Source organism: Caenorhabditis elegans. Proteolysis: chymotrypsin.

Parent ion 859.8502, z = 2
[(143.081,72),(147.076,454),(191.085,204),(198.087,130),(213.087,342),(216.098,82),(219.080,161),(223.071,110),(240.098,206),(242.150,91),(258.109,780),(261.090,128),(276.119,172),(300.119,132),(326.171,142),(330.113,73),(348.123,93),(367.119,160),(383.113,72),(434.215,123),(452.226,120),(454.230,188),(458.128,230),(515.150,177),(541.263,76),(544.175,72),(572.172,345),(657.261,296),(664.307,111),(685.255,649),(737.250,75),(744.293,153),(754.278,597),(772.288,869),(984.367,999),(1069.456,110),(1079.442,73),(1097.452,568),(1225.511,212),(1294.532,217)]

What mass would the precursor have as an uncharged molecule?
The m/z less the proton mass (1.00728), all multiplied by 2, is 1717.686 Da.

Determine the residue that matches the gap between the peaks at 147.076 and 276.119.
The gap is 129.043, which matches glutamate (E), residue mass 129.043.

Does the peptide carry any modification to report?
Yes, list carbamidomethylation on C1 and carbamidomethylation on C2.

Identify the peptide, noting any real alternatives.
1. C[Carbamidomethyl]C[Carbamidomethyl]HGGLSPDLQSMEQ (99%)

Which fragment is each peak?
  984.37 b9
  772.29 b7
  258.11 y2-H2O
  685.26 b6
  754.28 b7-H2O
  1097.45 b10
  147.08 y1
  572.17 b5
  213.09 internal-PD
  657.26 a6
  458.13 b3
  1294.53 b12-H2O
  1225.51 b11
  191.09 internal-SM-CO
  454.23 internal-PDLQ
  515.15 b4
  276.12 y2
  219.08 internal-SM
  744.29 a7
  326.17 internal-PDL
  300.12 internal-SPD
  198.09 internal-QS-H2O
  261.09 internal-ME
  1069.46 a10
  348.12 internal-SME
  242.15 internal-LQ
  216.10 internal-QS
  541.26 internal-PDLQS
  330.11 internal-SME-H2O
  1079.44 b10-H2O
  544.18 a5

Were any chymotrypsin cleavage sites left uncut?
Yes; the enzyme missed 2, after L6 and L10.

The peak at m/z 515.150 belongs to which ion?
Peak at m/z 515.150, assigned b4: the first 4 residues (CCHG), charge 1+.

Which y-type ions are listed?
y1 and y2.